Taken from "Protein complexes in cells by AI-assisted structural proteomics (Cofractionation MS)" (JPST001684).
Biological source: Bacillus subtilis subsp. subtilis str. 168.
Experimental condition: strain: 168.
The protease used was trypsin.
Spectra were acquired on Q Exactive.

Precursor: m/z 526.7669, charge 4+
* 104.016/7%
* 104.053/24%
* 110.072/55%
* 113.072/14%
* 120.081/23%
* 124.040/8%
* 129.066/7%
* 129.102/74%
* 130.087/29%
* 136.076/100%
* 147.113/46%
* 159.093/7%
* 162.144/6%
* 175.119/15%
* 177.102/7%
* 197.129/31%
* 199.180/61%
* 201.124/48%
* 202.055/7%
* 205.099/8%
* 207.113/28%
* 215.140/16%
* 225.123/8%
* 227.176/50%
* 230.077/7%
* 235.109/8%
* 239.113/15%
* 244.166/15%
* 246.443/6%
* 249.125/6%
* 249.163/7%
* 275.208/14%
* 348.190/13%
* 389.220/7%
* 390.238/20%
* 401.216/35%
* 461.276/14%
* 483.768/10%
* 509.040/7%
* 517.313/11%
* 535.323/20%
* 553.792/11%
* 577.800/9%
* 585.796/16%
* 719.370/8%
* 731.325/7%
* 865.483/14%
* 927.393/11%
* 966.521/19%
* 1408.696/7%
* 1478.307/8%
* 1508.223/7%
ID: ILYAMNDLGM(ox)TSDKPYKK
How sure: moderate
Lower-ranked matches: ILYAM(ox)NDLGMTSDKPYKK, very weak
Too few site-determining ions to place the modification firmly.
Taxon: Bacillus subtilis
Ion assignments (first sequence):
* 104.016/7% none
* 104.053/24% imm(M)
* 110.072/55% none
* 113.072/14% none
* 120.081/23% none
* 124.040/8% none
* 129.066/7% none
* 129.102/74% y1-H2O
* 130.087/29% y1-NH3
* 136.076/100% imm(Y)
* 147.113/46% y1
* 159.093/7% none
* 162.144/6% none
* 175.119/15% none
* 177.102/7% none
* 197.129/31% none
* 199.180/61% a2
* 201.124/48% none
* 202.055/7% none
* 205.099/8% none
* 207.113/28% int YA-CO
* 215.140/16% none
* 225.123/8% none
* 227.176/50% b2
* 230.077/7% int ND
* 235.109/8% int YA
* 239.113/15% none
* 244.166/15% none
* 246.443/6% none
* 249.125/6% none
* 249.163/7% none
* 275.208/14% y2
* 348.190/13% int LYA
* 389.220/7% int KPY
* 390.238/20% b3
* 401.216/35% none
* 461.276/14% b4
* 483.768/10% y8 2+
* 509.040/7% none
* 517.313/11% y4-H2O
* 535.323/20% y4
* 553.792/11% y10-CH4SO 2+
* 577.800/9% none
* 585.796/16% y10 2+
* 719.370/8% none
* 731.325/7% none
* 865.483/14% y7
* 927.393/11% none
* 966.521/19% y8
* 1408.696/7% none
* 1478.307/8% none
* 1508.223/7% none